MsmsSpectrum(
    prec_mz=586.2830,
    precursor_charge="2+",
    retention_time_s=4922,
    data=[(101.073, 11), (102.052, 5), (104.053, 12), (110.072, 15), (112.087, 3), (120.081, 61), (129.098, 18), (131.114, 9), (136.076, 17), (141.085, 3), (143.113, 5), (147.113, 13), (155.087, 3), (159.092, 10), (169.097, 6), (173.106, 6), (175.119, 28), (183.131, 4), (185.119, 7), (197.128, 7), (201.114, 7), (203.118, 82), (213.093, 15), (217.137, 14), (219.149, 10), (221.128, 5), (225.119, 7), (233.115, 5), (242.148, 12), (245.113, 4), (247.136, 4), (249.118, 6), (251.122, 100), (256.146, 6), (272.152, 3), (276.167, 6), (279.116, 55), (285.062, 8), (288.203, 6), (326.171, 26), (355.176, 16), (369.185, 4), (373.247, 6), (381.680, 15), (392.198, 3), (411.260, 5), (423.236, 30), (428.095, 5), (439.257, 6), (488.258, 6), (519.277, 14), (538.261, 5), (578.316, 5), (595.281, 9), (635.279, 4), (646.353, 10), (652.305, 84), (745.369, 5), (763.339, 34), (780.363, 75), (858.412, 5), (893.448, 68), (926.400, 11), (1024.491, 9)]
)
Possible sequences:
- FMIQGGDFTR, 0.99
Share of listed intensity explained: 58% | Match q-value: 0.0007 | Observed mass: 1170.551 Da | Specificity: one end was not made by the enzyme
Ions assigned:
104.05 → imm(M)
112.09 → imm(R-NH3)
120.08 → imm(F)
175.12 → y1
242.15 → IQ internal
251.12 → a2
276.17 → y2
279.12 → b2
381.68 → y7-H2O++
392.20 → b3
423.24 → y3
538.26 → y4
595.28 → y5
635.28 → y6-NH3
652.31 → y6
763.34 → y7-NH3
780.36 → y7
893.45 → y8
1024.49 → y9

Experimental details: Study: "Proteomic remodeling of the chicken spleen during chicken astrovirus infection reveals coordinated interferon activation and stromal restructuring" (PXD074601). Species: Gallus gallus. Enzymatic digestion was performed using trypsin. Source instrument: Q Exactive.